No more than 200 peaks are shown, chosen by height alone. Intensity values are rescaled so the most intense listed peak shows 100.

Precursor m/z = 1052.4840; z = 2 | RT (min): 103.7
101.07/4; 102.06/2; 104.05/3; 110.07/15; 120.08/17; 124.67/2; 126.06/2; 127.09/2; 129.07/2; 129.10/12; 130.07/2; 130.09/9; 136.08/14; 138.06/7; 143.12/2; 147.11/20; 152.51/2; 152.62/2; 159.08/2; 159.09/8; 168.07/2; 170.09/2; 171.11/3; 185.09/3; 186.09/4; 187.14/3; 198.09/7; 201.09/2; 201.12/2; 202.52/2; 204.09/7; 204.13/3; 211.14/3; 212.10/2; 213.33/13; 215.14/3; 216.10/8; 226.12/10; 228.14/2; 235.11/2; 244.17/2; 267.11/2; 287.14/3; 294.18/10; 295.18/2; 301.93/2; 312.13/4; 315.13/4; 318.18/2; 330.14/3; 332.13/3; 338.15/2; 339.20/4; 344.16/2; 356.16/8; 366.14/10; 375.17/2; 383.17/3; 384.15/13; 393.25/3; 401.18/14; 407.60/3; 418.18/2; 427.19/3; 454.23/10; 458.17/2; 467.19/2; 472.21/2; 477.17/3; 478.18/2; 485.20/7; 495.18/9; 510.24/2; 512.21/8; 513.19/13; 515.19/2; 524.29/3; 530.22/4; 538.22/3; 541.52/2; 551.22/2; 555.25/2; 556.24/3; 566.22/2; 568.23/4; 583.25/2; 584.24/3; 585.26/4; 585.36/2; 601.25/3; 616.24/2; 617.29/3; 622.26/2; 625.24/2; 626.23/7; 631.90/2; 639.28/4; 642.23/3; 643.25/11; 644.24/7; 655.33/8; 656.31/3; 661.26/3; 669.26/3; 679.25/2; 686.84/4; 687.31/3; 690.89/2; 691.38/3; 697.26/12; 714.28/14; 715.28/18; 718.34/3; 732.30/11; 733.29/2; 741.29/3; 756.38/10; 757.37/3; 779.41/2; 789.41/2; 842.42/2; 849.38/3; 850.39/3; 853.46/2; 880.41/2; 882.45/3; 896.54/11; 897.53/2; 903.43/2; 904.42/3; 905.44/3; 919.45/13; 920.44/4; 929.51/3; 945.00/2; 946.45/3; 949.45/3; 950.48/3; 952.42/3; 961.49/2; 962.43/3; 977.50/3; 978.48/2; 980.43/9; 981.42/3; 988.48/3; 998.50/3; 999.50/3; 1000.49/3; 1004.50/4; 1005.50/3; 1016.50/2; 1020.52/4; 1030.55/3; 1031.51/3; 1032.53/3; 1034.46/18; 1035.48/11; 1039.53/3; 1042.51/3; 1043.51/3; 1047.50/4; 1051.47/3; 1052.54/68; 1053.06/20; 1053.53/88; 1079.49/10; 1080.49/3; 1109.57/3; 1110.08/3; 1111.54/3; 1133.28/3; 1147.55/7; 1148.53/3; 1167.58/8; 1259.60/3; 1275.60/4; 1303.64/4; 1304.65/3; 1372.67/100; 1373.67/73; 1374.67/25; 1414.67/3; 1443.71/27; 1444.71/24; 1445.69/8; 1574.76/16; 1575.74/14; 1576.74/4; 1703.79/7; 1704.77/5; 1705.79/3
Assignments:
immonium Q	101.07
immonium E	102.06
immonium M	104.05
immonium F	120.08
y1-H2O	129.10
y1-NH3	130.09
immonium Y	136.08
y1	147.11
int. GT	159.08
int. NA	186.09
b3-H2O	198.09
int. AE	201.09
b3	216.10
int. PQ	226.12
int. TNA	287.14
y2	294.18
y2 M+1	295.18
b4-H2O	312.13
int. NAE	315.13
b4	330.14
int. AEM	332.13
int. PQI	339.20
int. GTNA	344.16
b5-H2O	383.17
b5-NH3	384.15
y3	393.25
b5	401.18
int. PQID	454.23
b6-H2O	512.21
b6-NH3	513.19
y4	524.29
b6	530.22
int. PQIDY	617.29
b7-H2O	643.25
b7-NH3	644.24
y5	655.33
b7	661.26
y11²⁺	686.84
b8-H2O	714.28
b8-NH3	715.28
int. PQIDYT	718.34
b8	732.30
y6	756.38
y7	919.45
y8	1034.46
y9	1147.55
y10	1275.60
y11	1372.67
y11 M+1	1373.67
y11 M+2	1374.67
y12	1443.71
y12 M+1	1444.71
y13	1574.76
y14	1703.79
Assignment: GGTNAEMAPQIDYTMMVFK
Assignment confidence: very strong
Next best: none
Elemental formula: C91H142N22O29S3
Mass error: +2.8 ppm
Intensity explained: 49%
Bond coverage: 16 of 18
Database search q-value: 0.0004
From protein: RNA 3'-terminal phosphate cyclase (RtcA, Q9D7H3)
Residues: 123-141
Species: Mus musculus
Order not fixed by the main ion series: G1-T3

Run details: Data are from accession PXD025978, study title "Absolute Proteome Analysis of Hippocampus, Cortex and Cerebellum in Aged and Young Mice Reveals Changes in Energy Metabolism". organism=Mus musculus. The sample: strain: C57BL/10J; extract: SDS lysate, MED FASP LysC and trypsin digest. Digested with trypsin. Fragmentation was carried out by HCD, with Q Exactive HF as the instrument.